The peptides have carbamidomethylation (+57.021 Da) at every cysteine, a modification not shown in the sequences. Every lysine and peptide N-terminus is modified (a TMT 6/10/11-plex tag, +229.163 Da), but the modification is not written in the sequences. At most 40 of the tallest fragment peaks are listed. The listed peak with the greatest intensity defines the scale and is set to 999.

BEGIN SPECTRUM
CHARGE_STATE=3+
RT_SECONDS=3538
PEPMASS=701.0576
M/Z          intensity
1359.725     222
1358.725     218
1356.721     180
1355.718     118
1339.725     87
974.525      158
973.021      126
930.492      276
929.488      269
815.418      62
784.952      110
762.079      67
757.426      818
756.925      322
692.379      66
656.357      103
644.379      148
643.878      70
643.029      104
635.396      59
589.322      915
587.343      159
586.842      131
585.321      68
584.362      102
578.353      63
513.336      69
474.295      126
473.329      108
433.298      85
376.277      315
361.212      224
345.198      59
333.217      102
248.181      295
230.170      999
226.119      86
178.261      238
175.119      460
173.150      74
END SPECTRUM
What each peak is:
* 175.119 = y1 +R
* 929.488 = y8
* 643.878 = y9^2 +K
* 756.925 = y11^2 +PE
* 361.212 = b1 +M
* 474.295 = b2 +L
* 589.322 = b3 +D
* 815.418 = b5 +PE
* 586.842 = b6^2 +K
* 333.217 = a1
* 584.362 = internal PEK
* 230.170 = intact tag
* 587.343 = b6^2 iso1
* 930.492 = y8 iso1
Rank 1: MLDPEKPQLGMIDR (90%)
PTMs: only the fixed ones
Molecular formula: C86[13C]8H159N21[15N]2O26S2
Monoisotopic mass: 2100.1477 Da
Mass error: +1.5 ppm
Intensity explained: 51%

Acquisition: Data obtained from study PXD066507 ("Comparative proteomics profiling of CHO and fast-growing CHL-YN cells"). Organism of origin: Cricetulus griseus. The sample: tmt channels: CHO-K1-IgG cells, CHL-YN-IgG cells, lung tissue (triplicates); fraction: 12. For digestion, trypsin was used. The instrument in this experiment was Orbitrap Fusion Lumos; ions were fragmented by HCD.